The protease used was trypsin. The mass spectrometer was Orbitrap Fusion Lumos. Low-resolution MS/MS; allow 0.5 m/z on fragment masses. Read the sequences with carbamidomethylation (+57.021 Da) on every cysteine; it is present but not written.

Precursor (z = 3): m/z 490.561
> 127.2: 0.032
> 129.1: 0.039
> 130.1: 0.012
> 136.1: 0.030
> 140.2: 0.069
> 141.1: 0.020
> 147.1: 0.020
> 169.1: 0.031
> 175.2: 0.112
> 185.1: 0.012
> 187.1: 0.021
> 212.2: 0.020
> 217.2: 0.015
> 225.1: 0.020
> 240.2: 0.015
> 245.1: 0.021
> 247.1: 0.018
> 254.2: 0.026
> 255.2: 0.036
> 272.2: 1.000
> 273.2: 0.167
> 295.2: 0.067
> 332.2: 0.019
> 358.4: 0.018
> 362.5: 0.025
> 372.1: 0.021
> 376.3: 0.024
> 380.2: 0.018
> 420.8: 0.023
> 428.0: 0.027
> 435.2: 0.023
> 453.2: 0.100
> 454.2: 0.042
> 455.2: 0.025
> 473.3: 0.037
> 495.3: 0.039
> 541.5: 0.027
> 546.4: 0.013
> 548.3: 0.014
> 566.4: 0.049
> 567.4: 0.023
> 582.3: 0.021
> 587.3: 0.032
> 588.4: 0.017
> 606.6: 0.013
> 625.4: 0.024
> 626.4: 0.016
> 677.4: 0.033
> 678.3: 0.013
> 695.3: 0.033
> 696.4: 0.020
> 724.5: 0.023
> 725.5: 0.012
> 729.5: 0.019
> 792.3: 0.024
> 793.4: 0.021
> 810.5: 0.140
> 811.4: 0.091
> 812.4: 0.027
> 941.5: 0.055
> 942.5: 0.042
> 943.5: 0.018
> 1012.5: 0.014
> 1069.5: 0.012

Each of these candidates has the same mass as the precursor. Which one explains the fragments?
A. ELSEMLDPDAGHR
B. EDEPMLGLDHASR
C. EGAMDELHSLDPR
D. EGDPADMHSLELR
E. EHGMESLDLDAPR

C (EGAMDELHSLDPR). Totals of matched b and y ions: 2 for A, 4 for B, 9 for C, 2 for D and 5 for E.

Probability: 0.99
Peaks accounted for:
y1 +R	175.2
y2 +P	272.2
y5 +SLD	587.3
y6 +H	724.5
y9(2+) +DEL	541.5
b2 +EG	187.1
y2-H2O	254.2
y2-NH3	255.2
b2-H2O	169.1
y6 isotope	725.5